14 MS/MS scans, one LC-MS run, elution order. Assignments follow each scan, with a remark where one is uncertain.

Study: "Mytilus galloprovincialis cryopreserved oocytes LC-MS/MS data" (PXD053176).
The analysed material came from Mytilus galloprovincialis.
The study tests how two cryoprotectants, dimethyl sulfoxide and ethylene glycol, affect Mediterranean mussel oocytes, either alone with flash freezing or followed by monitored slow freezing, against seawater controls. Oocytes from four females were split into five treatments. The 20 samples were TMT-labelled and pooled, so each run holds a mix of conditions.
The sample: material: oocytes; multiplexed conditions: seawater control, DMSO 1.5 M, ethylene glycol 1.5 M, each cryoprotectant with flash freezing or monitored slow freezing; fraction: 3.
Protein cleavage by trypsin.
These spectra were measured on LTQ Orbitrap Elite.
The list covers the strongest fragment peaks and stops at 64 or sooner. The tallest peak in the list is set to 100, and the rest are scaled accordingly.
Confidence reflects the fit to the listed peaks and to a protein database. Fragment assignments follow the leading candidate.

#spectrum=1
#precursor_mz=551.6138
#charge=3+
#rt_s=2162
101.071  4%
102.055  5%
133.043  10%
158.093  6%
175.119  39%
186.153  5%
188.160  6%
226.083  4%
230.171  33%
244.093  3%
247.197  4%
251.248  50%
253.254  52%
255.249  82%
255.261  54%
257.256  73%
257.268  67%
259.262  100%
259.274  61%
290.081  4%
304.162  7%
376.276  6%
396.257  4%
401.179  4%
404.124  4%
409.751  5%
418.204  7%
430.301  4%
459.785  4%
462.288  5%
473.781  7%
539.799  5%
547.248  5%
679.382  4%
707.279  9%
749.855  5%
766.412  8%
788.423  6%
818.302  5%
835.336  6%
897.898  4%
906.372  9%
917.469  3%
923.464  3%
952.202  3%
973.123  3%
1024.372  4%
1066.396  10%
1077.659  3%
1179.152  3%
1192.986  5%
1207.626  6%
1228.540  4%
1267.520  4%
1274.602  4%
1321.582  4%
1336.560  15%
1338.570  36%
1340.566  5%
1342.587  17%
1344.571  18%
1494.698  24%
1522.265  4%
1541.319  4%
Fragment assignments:
101.07  immonium Q
102.06  immonium E
133.04  immonium C(cam)
158.09  y1-NH3
175.12  y1
230.17  cleaved tag
304.16  y2
401.18  y3-NH3
409.75  b3²⁺
418.20  y3
473.78  b4²⁺
547.25  y4
707.28  y5
835.34  y6
906.37  y7
1066.40  y8
Match: (tmt)-K(tmt)C(cam)AQC(cam)ENER
Certainty: fairly high, 90%

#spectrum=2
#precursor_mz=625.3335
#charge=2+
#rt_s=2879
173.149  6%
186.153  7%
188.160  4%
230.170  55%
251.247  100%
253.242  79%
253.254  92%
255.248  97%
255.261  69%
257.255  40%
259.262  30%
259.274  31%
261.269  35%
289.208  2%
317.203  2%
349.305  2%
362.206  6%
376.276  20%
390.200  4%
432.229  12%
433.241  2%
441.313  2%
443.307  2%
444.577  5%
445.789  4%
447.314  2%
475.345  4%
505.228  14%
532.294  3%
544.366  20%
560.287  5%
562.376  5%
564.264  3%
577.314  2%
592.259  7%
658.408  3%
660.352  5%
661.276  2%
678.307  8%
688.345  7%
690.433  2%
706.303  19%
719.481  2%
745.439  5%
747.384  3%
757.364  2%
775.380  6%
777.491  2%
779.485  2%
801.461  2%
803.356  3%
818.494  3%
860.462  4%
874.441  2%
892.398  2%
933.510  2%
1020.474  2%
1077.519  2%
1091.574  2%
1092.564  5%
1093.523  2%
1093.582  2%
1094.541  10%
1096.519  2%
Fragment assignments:
230.17  cleaved tag
362.21  a1
376.28  y1
390.20  b1
447.31  y2
505.23  b2
544.37  y3
564.26  a3
592.26  b3
658.41  y4
678.31  a4
706.30  b4
745.44  y5
803.36  b5
860.46  y6
Match: (tmt)-C(cam)N(deam)SNPAK(tmt)
Certainty: fairly high, 85%

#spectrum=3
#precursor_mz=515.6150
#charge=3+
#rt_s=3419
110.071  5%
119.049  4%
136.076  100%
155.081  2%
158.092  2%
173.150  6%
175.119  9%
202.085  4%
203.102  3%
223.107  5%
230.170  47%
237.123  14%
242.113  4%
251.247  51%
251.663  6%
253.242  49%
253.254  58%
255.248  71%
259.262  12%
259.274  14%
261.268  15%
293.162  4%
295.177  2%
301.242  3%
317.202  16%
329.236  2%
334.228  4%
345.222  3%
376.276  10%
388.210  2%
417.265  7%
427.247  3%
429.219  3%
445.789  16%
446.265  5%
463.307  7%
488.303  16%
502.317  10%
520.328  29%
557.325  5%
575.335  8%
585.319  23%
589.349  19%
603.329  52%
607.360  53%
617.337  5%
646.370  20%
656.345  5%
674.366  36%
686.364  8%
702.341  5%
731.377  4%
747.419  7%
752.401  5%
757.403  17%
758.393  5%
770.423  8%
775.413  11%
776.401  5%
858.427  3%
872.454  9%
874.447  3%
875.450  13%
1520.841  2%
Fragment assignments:
136.08  immonium Y
230.17  cleaved tag
251.66  y3-H2O²⁺
295.18  y4-H2O²⁺
317.20  b1
376.28  y1
417.27  a2
427.25  b2-H2O
463.31  y2
488.30  a3
502.32  y3-H2O
520.33  y3
575.34  a4
585.32  b4-H2O
589.35  y4-H2O
603.33  b4
607.36  y4
646.37  a5
674.37  b5
747.42  a6
757.40  b6-H2O
758.39  b6-NH3
770.42  y5
775.41  b6
Match: (tmt)-SQASATYSGSK(tmt)
Certainty: high, 99%

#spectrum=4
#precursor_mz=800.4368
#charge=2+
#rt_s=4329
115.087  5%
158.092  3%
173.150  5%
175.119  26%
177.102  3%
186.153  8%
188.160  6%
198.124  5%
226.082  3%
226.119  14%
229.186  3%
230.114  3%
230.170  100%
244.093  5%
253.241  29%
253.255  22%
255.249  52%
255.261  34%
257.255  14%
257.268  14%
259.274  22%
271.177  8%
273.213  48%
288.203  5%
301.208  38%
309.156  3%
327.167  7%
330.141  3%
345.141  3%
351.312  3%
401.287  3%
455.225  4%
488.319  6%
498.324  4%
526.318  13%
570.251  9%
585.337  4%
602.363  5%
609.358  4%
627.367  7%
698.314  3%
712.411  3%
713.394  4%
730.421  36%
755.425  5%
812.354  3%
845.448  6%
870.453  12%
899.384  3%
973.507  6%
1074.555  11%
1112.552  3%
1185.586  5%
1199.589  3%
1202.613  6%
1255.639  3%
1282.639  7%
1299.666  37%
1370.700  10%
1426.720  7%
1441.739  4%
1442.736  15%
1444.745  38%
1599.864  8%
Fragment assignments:
158.09  y1-NH3
175.12  y1
230.17  cleaved tag
271.18  y2-NH3
273.21  a1
288.20  y2
301.21  b1
309.16  int PQT-H2O
327.17  int PQT
330.14  int QNS
345.14  int TQD
401.29  y3
455.23  int PQTQ
488.32  y4
498.32  a3
526.32  b3
570.25  int PQTQD
585.34  y5-NH3
602.36  y5
609.36  b4-H2O
627.37  b4
698.31  int PQTQDQ
712.41  y6-H2O
713.39  y6-NH3
730.42  y6
755.43  b5
845.45  y7
870.45  b6
973.51  y8
1074.56  y9
1112.55  b8
1185.59  y10-NH3
1199.59  b9
1202.61  y10
1282.64  y11-NH3
1299.67  y11
1599.86  prec
Match: (tmt)-APQTQDQNSIIR
Certainty: high, 99%

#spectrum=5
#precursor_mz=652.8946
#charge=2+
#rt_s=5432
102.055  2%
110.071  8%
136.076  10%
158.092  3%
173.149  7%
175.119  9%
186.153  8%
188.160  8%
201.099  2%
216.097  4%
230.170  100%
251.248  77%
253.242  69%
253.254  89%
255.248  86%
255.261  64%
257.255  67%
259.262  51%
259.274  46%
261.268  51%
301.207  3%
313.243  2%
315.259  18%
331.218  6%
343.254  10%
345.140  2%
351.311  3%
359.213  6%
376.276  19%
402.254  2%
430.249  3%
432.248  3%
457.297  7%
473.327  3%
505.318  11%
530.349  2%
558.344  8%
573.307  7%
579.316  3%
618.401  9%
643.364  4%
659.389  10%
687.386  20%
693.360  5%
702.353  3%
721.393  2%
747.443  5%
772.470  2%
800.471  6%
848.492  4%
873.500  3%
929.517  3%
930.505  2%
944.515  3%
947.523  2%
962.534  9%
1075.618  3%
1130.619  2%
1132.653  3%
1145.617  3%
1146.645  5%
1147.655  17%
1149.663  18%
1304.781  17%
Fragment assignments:
102.06  immonium E
230.17  cleaved tag
315.26  a1
343.25  b1
376.28  y1
457.30  b2
505.32  y2
530.35  a3
558.34  b3
618.40  y3
659.39  a4
687.39  b4
747.44  y4
772.47  a5
800.47  b5
848.49  y5
929.52  b6
944.52  y6-H2O
962.53  y6
1304.78  prec
Match: (tmt)-INTELEK(tmt)
Certainty: fairly high, 85%

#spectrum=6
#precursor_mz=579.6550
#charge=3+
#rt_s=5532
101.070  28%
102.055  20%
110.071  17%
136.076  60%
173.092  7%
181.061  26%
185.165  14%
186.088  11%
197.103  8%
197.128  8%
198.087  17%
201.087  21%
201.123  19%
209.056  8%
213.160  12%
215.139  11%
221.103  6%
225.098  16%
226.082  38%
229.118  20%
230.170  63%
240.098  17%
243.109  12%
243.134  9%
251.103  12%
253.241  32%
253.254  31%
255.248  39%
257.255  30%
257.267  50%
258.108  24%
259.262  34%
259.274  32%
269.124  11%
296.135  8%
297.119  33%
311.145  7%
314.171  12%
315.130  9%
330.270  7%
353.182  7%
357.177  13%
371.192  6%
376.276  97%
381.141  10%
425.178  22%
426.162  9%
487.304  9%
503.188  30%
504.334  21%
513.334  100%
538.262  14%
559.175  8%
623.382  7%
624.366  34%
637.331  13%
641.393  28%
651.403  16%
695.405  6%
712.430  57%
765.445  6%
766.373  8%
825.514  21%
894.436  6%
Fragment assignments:
101.07  a1
102.06  immonium E
110.07  immonium H
173.09  int AE-CO
185.17  int LV-CO
186.09  int NA
201.09  int AE
201.12  int VE-CO
213.16  int LV
215.14  int EL-CO
225.10  b2-H2O
226.08  b2-NH3
229.12  int VE
230.17  cleaved tag
240.10  int EQ-H2O
243.11  b2
243.13  int EL
258.11  int EQ
296.14  b3-H2O
297.12  b3-NH3
314.17  int AEL
315.13  int NAE
353.18  int EQL-H2O
357.18  int VEQ
371.19  int EQL
376.28  y1
425.18  b4-H2O
426.16  b4-NH3
513.33  y2
538.26  b5-H2O
623.38  y3-H2O
624.37  y3-NH3
637.33  b6-H2O
641.39  y3
695.41  y4-NH3
712.43  y4
766.37  b7-H2O
825.51  y5
894.44  b8-H2O
Match: QNAELVEQLAQHK(tmt)
Certainty: high, 99%

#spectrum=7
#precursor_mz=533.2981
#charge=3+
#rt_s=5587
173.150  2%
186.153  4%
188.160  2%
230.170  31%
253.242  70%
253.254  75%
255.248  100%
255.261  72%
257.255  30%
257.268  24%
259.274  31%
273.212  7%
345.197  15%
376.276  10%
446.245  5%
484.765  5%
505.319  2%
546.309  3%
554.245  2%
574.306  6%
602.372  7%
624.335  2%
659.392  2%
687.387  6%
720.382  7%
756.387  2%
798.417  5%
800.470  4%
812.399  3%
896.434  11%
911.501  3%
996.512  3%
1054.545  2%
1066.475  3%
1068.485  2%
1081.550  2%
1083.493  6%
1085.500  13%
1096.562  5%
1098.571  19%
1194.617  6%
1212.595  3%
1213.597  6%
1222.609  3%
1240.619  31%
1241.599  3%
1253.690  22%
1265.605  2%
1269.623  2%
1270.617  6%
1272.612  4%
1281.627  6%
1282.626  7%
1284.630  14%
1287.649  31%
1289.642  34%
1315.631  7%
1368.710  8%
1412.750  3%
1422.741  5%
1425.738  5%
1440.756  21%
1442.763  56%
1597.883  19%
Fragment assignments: none made
Match: not identified

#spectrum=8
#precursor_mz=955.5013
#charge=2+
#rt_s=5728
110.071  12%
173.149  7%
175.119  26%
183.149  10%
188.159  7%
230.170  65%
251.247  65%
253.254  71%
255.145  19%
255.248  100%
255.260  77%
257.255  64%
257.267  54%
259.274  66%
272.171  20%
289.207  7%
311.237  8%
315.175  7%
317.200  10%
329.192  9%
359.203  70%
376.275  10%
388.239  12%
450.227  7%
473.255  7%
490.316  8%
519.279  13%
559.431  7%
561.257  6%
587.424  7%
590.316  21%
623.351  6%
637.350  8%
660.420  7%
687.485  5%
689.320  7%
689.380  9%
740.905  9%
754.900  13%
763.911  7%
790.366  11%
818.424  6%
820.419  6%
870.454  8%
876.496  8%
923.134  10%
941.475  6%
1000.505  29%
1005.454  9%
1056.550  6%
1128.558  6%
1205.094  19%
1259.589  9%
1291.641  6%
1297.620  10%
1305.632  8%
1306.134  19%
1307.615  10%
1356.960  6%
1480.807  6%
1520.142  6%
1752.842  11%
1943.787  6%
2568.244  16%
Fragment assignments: none made
Match: unidentified

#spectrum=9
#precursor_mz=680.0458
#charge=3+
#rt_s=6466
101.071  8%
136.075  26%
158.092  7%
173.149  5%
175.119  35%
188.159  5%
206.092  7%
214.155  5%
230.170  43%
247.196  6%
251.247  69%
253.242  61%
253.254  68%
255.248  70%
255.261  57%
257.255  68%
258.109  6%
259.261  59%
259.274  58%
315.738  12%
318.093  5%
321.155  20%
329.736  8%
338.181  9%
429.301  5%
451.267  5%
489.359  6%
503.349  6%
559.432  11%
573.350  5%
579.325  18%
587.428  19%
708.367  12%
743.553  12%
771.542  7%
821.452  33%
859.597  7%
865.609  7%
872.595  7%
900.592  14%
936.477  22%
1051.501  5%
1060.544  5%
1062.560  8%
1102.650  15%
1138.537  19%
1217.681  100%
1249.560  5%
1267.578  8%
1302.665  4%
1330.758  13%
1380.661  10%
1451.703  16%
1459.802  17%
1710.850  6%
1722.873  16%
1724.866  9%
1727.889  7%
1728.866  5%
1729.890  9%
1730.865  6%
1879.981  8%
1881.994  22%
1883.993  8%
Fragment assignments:
101.07  immonium Q
136.08  immonium Y
158.09  y1-NH3
175.12  y1
230.17  cleaved tag
318.09  int SDD
321.16  y2-NH3
329.74  b2²⁺
338.18  y2
451.27  y3
559.43  a1
579.33  y4
587.43  b1
708.37  y5
743.55  a3
771.54  b3
821.45  y6
872.60  a4
900.59  b4
936.48  y7
1051.50  y8
1102.65  b6
1138.54  y9
1217.68  b7
1249.56  y10-H2O
1267.58  y10
1330.76  b8
1380.66  y11
1451.70  y12
1459.80  b9
Match: (tmt)-K(tmt)ALESDDLEQIYR
Certainty: high, 99%

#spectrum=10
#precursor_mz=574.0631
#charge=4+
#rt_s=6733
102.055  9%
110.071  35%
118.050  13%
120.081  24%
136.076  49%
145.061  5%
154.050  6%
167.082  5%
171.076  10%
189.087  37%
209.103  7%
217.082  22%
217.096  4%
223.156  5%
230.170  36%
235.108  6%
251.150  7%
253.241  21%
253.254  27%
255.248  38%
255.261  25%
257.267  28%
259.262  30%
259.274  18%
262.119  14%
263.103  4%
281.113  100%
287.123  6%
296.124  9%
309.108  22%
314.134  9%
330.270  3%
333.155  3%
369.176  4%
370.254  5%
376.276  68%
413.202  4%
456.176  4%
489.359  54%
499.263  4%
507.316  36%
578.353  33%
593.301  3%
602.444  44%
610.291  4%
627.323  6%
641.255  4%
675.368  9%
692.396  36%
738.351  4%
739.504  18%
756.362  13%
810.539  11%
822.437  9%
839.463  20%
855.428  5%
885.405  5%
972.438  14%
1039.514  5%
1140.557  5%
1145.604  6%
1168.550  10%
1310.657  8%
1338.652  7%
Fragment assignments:
102.06  immonium E
110.07  immonium H
189.09  a2
217.08  b2
230.17  cleaved tag
296.12  int PSE-H2O
314.13  int PSE
370.25  y4²⁺
376.28  y1
413.20  int VPSE
456.18  b4-H2O
489.36  y2
499.26  int QRVD
602.44  y3
739.50  y4
810.54  y5
972.44  b8
1140.56  a10
1168.55  b10
Match: SEEQQRVDVPSEVAHLIK(tmt)
Certainty: fairly high, 90%

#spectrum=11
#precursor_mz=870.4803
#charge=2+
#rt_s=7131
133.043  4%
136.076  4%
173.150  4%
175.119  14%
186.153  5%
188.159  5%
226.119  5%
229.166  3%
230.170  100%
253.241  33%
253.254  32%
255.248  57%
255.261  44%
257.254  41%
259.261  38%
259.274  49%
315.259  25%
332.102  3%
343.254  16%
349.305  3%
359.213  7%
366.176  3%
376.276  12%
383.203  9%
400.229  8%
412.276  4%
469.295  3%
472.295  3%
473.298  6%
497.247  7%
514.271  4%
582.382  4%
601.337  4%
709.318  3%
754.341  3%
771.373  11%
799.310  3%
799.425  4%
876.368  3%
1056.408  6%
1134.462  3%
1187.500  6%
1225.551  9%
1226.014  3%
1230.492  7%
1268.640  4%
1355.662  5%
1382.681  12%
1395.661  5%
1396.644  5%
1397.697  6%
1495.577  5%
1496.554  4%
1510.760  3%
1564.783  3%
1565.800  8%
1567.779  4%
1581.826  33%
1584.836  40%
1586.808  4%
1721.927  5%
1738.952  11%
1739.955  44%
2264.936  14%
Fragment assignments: none made
Match: unassigned

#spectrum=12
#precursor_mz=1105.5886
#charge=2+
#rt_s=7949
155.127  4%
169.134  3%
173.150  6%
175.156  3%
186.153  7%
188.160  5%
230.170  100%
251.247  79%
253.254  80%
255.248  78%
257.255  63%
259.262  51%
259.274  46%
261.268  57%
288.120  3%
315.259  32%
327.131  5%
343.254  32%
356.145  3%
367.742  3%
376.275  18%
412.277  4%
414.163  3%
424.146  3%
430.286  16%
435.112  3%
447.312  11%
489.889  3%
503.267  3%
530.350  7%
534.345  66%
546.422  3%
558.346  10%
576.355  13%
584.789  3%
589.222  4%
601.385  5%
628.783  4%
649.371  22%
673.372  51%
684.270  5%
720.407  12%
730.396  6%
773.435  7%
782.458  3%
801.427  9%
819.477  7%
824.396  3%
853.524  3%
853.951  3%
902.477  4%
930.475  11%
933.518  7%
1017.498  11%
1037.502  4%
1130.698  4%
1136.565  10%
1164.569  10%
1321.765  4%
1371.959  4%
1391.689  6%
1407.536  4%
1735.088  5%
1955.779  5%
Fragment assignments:
230.17  cleaved tag
288.12  int AES
315.26  a1
343.25  b1
376.28  y1
412.28  b2-H2O
430.29  b2
447.31  y2
530.35  a3
534.35  y3
558.35  b3
649.37  y4
673.37  b4
720.41  y5
730.40  b5
773.44  a6
801.43  b6
819.48  y6
902.48  a7
930.48  b7
933.52  y7
1017.50  b8
1164.57  b9
1391.69  b11
Match: (tmt)-ISQN(deam)GAESFINVAN(deam)SAK(tmt)
Certainty: high, 99%

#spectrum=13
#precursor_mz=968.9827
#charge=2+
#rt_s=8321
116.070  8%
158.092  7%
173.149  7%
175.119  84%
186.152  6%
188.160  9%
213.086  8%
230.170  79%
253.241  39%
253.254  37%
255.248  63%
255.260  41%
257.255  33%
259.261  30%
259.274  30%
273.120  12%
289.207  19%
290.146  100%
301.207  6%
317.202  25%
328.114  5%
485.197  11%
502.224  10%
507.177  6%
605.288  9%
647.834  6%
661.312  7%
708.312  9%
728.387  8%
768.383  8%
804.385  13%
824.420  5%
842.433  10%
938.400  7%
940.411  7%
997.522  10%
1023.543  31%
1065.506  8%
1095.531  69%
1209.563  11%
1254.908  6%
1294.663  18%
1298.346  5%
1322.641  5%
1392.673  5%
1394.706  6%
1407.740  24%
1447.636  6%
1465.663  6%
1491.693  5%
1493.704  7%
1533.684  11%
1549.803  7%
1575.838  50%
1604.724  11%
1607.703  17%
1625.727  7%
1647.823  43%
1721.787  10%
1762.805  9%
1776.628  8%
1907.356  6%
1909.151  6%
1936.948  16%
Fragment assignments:
158.09  y1-NH3
175.12  y1
230.17  cleaved tag
273.12  y2-NH3
289.21  a1
290.15  y2
317.20  b1
328.11  int PDD
485.20  y4-NH3
502.22  y4
661.31  b4
728.39  y6
824.42  y7-H2O
842.43  y7
1095.53  b8
1209.56  b9
1294.66  a10
1322.64  b10
1647.82  b13
1936.95  prec
Match: (tmt)-SPSC(cam)LLADNILPDDR, carrying a sodium ion in place of a proton (+21.982 Da) at an undetermined site
Certainty: fairly high, 90%

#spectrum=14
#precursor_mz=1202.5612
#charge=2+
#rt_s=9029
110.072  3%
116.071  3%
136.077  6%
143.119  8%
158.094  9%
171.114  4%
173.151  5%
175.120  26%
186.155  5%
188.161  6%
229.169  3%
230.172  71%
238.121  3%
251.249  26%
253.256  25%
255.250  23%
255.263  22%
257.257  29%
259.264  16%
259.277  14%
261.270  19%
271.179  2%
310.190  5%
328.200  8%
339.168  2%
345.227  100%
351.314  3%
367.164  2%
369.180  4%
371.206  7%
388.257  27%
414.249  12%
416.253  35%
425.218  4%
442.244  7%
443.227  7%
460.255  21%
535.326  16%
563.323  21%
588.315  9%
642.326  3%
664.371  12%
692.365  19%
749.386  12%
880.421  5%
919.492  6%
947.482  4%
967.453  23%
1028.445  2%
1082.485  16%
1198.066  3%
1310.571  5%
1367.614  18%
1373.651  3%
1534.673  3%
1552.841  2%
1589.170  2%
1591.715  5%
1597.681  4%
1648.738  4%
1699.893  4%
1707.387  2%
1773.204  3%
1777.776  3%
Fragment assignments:
136.08  immonium Y
143.12  int GI-CO
158.09  y1-NH3
171.11  int GI
175.12  y1
230.17  cleaved tag
271.18  y2-NH3
328.20  y3-NH3
345.23  y3
388.26  a1
416.25  b1
442.24  y4-H2O
443.23  y4-NH3
460.26  y4
535.33  a2
563.32  b2
588.32  y5
664.37  a3
692.37  b3
749.39  b4
880.42  y7
919.49  a6
947.48  b6
967.45  y8
1082.49  y9
Match: (tmt)-WFEGPTM(ox)IDDSYEQN(deam)GIR
Certainty: medium, 80%